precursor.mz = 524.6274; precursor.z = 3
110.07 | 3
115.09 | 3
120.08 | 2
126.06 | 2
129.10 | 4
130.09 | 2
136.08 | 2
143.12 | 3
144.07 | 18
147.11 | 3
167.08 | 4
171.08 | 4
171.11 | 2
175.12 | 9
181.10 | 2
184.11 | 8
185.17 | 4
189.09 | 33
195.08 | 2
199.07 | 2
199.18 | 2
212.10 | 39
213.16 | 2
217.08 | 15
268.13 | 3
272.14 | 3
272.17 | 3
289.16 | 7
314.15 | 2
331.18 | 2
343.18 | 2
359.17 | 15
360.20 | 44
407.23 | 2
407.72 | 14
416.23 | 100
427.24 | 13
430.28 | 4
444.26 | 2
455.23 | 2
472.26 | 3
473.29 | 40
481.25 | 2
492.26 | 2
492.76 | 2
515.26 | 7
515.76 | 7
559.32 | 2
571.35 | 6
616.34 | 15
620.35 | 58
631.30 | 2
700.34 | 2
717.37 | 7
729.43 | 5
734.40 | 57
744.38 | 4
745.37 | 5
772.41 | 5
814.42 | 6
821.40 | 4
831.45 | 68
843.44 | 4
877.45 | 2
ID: VLMKGNEALGEAAIR (prob. 90%)
Modified residues: none; Molecular formula: C67H118N20O21S; Mass error: +6.5 ppm; Bonds covered: 7 of 14; Protein match: Ketoisovalerate oxidoreductase subunit VorB (DEACI_2534, A0A8S0W3Y4); Species: Acididesulfobacillus acetoxydans; Order not fixed by the main ion series: V1-L2, M3-E7, A12-I14
Assignments: y_1 at 175.12, a_2 at 185.17, b_2 at 213.16, y_4 at 430.28, y_5 at 559.32, y_6 at 616.34, y_7 at 729.43, b_7 at 772.41, b_8 at 843.44
Probably co-isolated: DTPNFIANR (2+), giving b_2 at 217.08, y_2 at 289.16, y_3 at 360.20, y_4 at 473.29, y_5 at 620.35, y_6 at 734.40, y_7 at 831.45

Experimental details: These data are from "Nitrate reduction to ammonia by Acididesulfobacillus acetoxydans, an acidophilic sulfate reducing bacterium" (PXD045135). Biological source: Acididesulfobacillus acetoxydans. Sample details: strain: DSM 29876; material: cells; medium: anoxic basal medium with glycerol and yeast extract; time: mid-exponential phase; treatment: nitrate as electron acceptor (20 mM nitrate). The digesting enzyme was trypsin. Which instrument and fragmentation? Orbitrap Exploris 480 and HCD.